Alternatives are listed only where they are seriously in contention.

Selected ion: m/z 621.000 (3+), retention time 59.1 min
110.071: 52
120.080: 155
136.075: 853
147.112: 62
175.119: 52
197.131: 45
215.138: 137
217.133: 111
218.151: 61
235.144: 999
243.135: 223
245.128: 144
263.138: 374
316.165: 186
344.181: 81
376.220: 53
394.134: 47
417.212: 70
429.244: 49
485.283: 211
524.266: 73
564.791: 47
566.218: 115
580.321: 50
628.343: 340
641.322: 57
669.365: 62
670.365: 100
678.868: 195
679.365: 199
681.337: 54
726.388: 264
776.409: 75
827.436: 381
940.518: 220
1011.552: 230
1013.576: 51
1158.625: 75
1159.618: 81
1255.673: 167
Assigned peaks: 147.11 y1 +K | 218.15 y2 +A | 669.37 y6 | 726.39 y7 +G | 827.44 y8 +T | 940.52 y9 +L | 1011.55 y10 +A | 1158.63 y11 +F | 1255.67 y12 +P | 628.34 y12++ | 678.87 y13++ +T | 263.14 b2 +YV | 376.22 b3 +L | 245.13 b2-H2O | 235.14 a2 | 215.14 int LT | 243.14 int LE | 316.17 int PFA | 344.18 int LET | 417.21 int TPFA | 110.07 imm. H | 120.08 imm. F | 136.08 imm. Y | 679.37 y13++ isotope
Putative peptide: YVLETPFALTGSHNLAK - very high, 99%
Modifications: none
Theoretical neutral mass: 1859.9781 Da
Backbone bonds with an ion: 12 of 16
From protein: PsbP domain-containing protein 6, chloroplastic (PPD6, Q9LXX5)
Protein positions: 210-226
Organism: Arabidopsis thaliana

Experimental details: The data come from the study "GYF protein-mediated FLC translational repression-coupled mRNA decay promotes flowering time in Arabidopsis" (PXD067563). The sample comes from Arabidopsis thaliana. Sample conditions: material: seedlings; time: 1 week old; genotype: wild type; treatment: GFP-Trap pull-down; extract: GFP-Trap immunoprecipitate, on-bead digest. Cleavage enzyme: trypsin. The instrument was Orbitrap Eclipse, and the fragmentation method was HCD.